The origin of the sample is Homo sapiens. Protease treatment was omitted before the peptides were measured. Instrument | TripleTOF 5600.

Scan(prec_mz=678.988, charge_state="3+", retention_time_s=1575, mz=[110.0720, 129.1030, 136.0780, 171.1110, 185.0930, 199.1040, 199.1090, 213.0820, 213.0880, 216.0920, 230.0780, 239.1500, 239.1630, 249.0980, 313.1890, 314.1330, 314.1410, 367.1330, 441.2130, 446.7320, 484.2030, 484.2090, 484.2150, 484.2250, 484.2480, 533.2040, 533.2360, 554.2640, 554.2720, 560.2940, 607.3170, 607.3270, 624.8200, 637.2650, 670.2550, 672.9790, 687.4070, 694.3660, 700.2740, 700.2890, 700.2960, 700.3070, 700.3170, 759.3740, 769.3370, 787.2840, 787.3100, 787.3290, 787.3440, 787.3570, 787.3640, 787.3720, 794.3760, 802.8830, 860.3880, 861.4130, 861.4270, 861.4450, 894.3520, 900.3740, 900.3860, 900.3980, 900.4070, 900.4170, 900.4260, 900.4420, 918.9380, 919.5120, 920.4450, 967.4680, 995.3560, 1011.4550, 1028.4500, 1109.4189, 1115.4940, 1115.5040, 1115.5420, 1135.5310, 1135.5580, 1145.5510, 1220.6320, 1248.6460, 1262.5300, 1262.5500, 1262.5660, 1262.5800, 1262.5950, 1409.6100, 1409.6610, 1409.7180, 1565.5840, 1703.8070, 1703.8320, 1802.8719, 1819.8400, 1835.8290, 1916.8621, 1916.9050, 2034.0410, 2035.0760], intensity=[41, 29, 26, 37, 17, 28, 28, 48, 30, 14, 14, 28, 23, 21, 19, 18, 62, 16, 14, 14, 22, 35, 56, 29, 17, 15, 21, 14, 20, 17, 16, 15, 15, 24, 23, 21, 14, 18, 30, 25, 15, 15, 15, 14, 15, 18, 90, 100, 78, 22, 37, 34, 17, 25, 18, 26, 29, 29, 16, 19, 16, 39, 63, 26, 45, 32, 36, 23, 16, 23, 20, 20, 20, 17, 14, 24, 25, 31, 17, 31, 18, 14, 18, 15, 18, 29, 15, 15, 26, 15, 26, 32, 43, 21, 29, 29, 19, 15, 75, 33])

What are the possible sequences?
TPDPSKFFSQLSSEHGGDV (confident)

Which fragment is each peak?
110.0720 -> H immonium, 171.1110 -> a2, 199.1090 -> b2, 230.0780 -> int. GGD, 313.1890 -> int. PSK, 314.1330 -> b3, 367.1330 -> int. HGGD, 484.2150 -> y5, 607.3270 -> int. PSKFF, 624.8200 -> b11^2, 672.9790 -> p-H2O^3, 694.3660 -> int. PSKFFS, 700.2890 -> y7, 769.3370 -> y14^2, 787.3290 -> y8, 861.4130 -> y16^2, 900.4070 -> y9, 918.9380 -> y17^2, 920.4450 -> b8, 967.4680 -> y18^2, 1011.4550 -> y10-NH3, 1028.4500 -> y10, 1115.4940 -> y11, 1135.5310 -> b10, 1220.6320 -> a11, 1248.6460 -> b11, 1262.5660 -> y12, 1409.6100 -> y13, 1703.8070 -> y16-H2O, 1802.8719 -> b17, 1819.8400 -> y17-NH3, 1916.8621 -> y18-NH3

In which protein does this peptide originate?
Interleukin-2 receptor subunit beta (IL2RB, P14784), residues 282 to 300.

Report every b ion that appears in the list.
b2, b3, b8, b10, b11 and b17.